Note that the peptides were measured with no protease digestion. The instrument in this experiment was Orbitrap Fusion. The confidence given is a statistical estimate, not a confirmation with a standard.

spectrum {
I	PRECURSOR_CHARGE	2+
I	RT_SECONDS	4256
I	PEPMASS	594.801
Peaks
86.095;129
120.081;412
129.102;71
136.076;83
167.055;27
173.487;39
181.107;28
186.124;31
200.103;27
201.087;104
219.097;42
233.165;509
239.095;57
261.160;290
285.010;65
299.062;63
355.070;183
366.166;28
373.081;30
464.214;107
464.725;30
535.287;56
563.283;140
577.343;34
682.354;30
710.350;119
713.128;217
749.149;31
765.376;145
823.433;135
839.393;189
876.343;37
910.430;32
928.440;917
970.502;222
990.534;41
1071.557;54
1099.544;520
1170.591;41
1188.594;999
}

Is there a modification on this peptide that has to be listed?
Modifications to report: none.

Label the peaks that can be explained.
219.097 = y2 +EA | 366.166 = y3 +F | 765.376 = y7 | 928.440 = y8 +Y | 464.725 = y8++ | 261.160 = b2 +FI | 823.433 = b7 | 970.502 = b8 +F | 1099.544 = b9 +E | 201.087 = y2-H2O | 910.430 = y8-H2O | 233.165 = a2 | 1188.594 = precursor | 186.124 = internal GK | 464.214 = internal YGKD | 86.095 = Imm-L/I | 120.081 = Imm-F | 136.076 = Imm-Y

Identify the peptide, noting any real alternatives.
FIYGKDVFEA
Est. probability: 99%